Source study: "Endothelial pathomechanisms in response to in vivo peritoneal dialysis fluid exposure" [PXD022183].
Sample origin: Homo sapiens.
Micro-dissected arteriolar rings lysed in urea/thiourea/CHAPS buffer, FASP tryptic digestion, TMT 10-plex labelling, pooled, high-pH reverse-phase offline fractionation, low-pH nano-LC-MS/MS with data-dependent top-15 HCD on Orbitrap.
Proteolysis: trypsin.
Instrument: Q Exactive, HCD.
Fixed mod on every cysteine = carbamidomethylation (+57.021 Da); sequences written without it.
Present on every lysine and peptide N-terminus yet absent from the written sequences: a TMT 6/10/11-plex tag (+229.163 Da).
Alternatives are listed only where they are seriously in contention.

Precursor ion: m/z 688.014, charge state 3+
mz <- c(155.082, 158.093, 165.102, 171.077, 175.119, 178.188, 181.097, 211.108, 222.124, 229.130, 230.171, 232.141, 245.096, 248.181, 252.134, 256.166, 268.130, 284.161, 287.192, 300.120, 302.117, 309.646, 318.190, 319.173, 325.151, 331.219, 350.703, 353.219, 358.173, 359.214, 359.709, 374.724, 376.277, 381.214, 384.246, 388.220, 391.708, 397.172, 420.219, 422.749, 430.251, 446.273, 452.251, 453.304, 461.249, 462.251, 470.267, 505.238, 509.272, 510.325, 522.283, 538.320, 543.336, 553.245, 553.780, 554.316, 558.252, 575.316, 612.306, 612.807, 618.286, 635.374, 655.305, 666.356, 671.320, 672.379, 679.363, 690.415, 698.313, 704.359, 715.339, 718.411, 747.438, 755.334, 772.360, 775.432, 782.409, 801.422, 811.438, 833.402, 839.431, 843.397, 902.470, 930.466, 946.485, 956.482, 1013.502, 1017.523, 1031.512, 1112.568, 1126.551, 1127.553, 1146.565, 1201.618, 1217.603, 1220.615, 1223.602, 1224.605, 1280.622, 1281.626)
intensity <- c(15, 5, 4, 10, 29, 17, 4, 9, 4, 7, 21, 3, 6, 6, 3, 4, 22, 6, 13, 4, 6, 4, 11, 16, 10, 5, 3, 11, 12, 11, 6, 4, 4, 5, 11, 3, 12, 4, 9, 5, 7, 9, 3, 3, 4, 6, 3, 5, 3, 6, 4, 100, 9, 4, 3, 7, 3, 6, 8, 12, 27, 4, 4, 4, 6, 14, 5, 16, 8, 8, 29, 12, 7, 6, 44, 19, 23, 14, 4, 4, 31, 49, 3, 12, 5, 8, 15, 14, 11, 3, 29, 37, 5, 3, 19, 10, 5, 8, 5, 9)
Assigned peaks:
175.12 → y1
232.14 → y2
319.17 → y3
505.24 → y5
618.29 → y6
309.65 → y6²⁺
715.34 → y7
358.17 → y7²⁺
772.36 → y8
843.40 → y9
956.48 → y10
1013.50 → y11
1126.55 → y12
1223.60 → y13
612.31 → y13²⁺
1280.62 → y14
287.19 → b1
384.25 → b2
538.32 → b4
635.37 → b5
782.41 → b6
839.43 → b7
158.09 → y1-NH3
698.31 → y7-NH3
755.33 → y8-NH3
718.41 → b6-CH4SO
775.43 → b7-CH4SO
1031.51 → b9-H2O
1201.62 → b11-H2O
453.30 → a3
510.33 → a4
811.44 → a7
155.08 → internal PG
171.08 → internal P(ox)G
211.11 → internal PP(ox)
245.10 → internal PM(ox)
252.13 → internal PPG
268.13 → internal GPP(ox)
284.16 → internal P(ox)GL
300.12 → internal P(ox)GE
302.12 → internal GPM(ox)
325.15 → internal GPP(ox)G
381.21 → internal PP(ox)GL
397.17 → internal PP(ox)GE
452.25 → internal PP(ox)GLA
509.27 → internal PP(ox)GLAG
553.25 → internal PPGPM(ox)G
230.17 → tag ion
1127.55 → y12 iso1
Call: GPPGPM(ox)GPP(ox)GLAGPP(ox)GESGR (confidence 0.85)
Modified residues: oxidation on M6, oxidation on P9 and oxidation on P15 | Chemical formula: C85[13C]4H141N24[15N]O29S | Calculated monoisotopic mass: 2061.0152 Da | Share of listed intensity explained: 66% | Bond coverage: 17 of 19 | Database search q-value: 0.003 | Taxon: Homo sapiens | Precursor neutral mass: 2061.020 Da | Stretches of unproven order: P3-G4, G16-E17